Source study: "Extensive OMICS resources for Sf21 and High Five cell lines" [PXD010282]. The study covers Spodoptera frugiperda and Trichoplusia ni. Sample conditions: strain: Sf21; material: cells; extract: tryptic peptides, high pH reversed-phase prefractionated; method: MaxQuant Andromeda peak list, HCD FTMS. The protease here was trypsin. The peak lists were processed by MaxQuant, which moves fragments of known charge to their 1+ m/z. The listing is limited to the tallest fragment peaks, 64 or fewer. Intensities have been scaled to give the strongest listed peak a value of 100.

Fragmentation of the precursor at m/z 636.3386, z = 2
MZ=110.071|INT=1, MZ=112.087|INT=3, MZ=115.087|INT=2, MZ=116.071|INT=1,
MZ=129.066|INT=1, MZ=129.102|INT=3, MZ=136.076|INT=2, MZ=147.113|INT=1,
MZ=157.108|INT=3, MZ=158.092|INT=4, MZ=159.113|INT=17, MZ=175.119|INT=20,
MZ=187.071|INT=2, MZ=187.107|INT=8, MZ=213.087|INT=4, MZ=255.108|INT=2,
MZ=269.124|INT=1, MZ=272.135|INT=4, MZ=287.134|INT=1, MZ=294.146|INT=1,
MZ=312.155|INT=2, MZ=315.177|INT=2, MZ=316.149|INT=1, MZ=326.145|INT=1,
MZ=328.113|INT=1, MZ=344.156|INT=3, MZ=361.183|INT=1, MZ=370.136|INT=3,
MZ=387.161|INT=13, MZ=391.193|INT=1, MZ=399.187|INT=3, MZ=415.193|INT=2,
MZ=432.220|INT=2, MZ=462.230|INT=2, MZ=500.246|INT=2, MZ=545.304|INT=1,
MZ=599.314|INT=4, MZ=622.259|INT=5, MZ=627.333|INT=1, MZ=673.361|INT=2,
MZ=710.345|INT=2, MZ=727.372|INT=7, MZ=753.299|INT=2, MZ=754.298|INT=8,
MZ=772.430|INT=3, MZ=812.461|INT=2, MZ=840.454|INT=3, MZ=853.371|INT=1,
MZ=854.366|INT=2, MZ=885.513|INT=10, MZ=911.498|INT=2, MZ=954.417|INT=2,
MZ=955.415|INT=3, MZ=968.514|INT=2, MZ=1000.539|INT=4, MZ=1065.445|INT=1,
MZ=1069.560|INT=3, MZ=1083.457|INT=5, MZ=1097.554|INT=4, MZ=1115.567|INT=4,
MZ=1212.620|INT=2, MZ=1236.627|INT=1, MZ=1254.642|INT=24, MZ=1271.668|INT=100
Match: RDDIVQIAGER (prob. 0.99)
Formula: C52H90N18O19
Calculated monoisotopic mass: 1270.6630 Da
Explained intensity: 66%
Bond coverage: 10 of 10
Order taken from the database: none
What each peak is: immonium R-NH3 112.087, y1-H2O 157.108, y1-NH3 158.092, y1 175.119, b2-NH3 255.108, b2 272.135, y2-NH3 287.134, y3-NH3 344.156, y3 361.183, b3-NH3 370.136, b3 387.161, y4-NH3 415.193, y4 432.220, b4 500.246, y5 545.304, b5 599.314, p-H2O²⁺ 627.333, y6 673.361, b6-NH3 710.345, b6 727.372, y7 772.430, a7 812.461, b7 840.454, y8 885.513, b8 911.498, b9 968.514, y9 1000.539, a10 1069.560, b10 1097.554, y10 1115.567, p 1271.668